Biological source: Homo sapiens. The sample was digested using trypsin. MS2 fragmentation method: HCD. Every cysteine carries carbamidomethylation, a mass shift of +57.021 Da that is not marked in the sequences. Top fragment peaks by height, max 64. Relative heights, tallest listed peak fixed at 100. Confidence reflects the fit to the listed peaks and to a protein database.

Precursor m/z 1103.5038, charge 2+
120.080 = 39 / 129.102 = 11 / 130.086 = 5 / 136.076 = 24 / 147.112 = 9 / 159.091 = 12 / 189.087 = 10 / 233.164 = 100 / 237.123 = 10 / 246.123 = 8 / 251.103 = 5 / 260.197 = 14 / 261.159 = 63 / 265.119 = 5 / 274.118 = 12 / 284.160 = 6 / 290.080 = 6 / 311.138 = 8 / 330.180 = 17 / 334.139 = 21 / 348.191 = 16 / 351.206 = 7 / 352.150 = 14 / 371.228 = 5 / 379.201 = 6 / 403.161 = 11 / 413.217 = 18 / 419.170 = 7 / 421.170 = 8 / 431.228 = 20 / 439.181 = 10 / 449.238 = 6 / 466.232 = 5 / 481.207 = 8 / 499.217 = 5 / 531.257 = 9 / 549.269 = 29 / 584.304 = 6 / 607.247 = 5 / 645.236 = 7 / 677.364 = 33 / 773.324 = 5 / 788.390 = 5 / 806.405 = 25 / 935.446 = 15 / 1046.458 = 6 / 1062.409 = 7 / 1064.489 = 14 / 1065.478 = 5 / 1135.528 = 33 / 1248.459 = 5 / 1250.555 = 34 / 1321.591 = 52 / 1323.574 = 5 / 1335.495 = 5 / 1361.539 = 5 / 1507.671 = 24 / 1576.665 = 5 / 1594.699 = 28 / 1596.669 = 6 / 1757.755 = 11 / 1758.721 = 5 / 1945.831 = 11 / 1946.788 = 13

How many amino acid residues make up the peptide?
Number of residues: 18.

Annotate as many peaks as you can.
y1 +K = 147.112, y2 +L = 260.197, y4 +CE = 549.269, y5 +K = 677.364, y6 +E = 806.405, y7 +E = 935.446, y8 +E = 1064.489, y9 +A = 1135.528, y10 +D = 1250.555, y11 +A = 1321.591, y12 +W = 1507.671, y13 +S = 1594.699, y14 +Y = 1757.755, y16 +ST = 1945.831, b2 +FI = 261.159, b3 +S = 348.191, b4 +T = 449.238, y1-H2O = 129.102, y1-NH3 = 130.086, y3-H2O = 371.228, y4-H2O = 531.257, y6-H2O = 788.390, b3-H2O = 330.180, b4-H2O = 431.228, a2 = 233.164, ST internal = 189.087, TY-CO internal = 237.123, SW-CO internal = 246.123, YS internal = 251.103, TY internal = 265.119, SW internal = 274.118, CE internal = 290.080, STY-H2O internal = 334.139, STY internal = 352.150, CEL internal = 403.161, STYS internal = 439.181, imm F = 120.080, imm Y = 136.076, imm W = 159.091

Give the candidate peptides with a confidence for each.
FISTYSWADAEEEKCELK
How sure: almost certain, 99%

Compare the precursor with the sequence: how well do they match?
From the calculated m/z, 1103.5041, an error of -0.3 ppm follows.

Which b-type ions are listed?
b2, b3 and b4.